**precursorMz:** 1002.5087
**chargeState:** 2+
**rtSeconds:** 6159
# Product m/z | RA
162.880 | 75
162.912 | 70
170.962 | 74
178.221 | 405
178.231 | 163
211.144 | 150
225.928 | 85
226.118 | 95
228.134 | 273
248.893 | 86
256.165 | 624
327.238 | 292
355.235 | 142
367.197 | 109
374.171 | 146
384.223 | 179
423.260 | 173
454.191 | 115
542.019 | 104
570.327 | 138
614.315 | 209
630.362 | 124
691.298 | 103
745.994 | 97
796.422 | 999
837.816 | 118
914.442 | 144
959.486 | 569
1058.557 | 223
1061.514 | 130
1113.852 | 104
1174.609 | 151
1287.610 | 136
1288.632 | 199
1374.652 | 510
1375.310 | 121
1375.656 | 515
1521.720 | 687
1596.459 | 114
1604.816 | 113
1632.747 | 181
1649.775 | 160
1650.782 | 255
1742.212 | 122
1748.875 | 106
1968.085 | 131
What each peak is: none
Proposed peptides: unassigned
Measured neutral mass: 2003.003 Da

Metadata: The sample was obtained from Homo sapiens. The digesting enzyme was trypsin. Mass spectrometer: Orbitrap Fusion Lumos. Fragmentation method: HCD.